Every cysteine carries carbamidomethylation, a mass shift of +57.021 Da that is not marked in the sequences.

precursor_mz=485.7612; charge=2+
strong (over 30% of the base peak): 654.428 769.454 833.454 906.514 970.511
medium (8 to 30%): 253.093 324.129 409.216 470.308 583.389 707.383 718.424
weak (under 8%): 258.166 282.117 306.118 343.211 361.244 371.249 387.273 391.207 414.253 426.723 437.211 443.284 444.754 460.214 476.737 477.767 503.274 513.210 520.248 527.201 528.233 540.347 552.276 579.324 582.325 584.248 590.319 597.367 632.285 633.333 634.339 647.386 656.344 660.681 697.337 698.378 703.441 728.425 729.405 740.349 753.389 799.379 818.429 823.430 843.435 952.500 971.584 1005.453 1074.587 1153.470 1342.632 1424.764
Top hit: HDAIM[Oxidation]IVR
Assignment confidence: high
Modifications: oxidation on M5 | Theoretical neutral mass: 969.5066 Da | Explained intensity: 66% | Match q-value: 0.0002 | Neutral mass: 969.508 Da | Specificity: one end was not made by the enzyme | Residues whose order the peaks leave open: V7-R8
Ion assignments: 387.273 y3, 647.386 y5, 718.424 y6, 833.454 y7, 253.093 b2, 324.129 b3, 437.211 b4, 584.248 b5, 697.337 b6, 470.308 y4-CH4SO, 583.389 y5-CH4SO, 654.428 y6-CH4SO, 769.454 y7-CH4SO, 306.118 b3-H2O, 520.248 b5-CH4SO, 633.333 b6-CH4SO, 409.216 a4, 970.511 parent

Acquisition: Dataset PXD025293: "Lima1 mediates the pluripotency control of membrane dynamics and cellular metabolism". Sample species: Mus musculus. Sample details: treatment: proximity-dependent biotinylation of Lima1 interactors; extract: anti-biotin antibody enrichment of biotinylated peptides. Digest: trypsin. Acquired on timsTOF Pro. These are deconvoluted peaks, so an ion of higher charge, the precursor included, can appear at its 1+ m/z.